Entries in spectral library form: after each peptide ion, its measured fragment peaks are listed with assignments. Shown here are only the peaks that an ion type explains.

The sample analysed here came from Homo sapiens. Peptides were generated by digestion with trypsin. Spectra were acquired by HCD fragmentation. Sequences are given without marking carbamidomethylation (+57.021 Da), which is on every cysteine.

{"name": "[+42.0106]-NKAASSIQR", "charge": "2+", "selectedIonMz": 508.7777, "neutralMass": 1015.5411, "peak_mz": [175.12,268.13,285.16,303.18,339.17,356.19,416.26,503.29,590.33,661.37,714.39,715.37,732.40], "y": [126,52,479,32,46,126,17,66,208,530,32,16,1000], "ion": ["y_1","b_2-NH3","b_2","y_2","b_3-NH3","b_3","y_3","y_4","y_5","y_6","y_7-H2O","y_7-NH3","y_7"]}
Certainty: 0.90
Runners-up: NK[+42.0106]AASSIQR [0.05]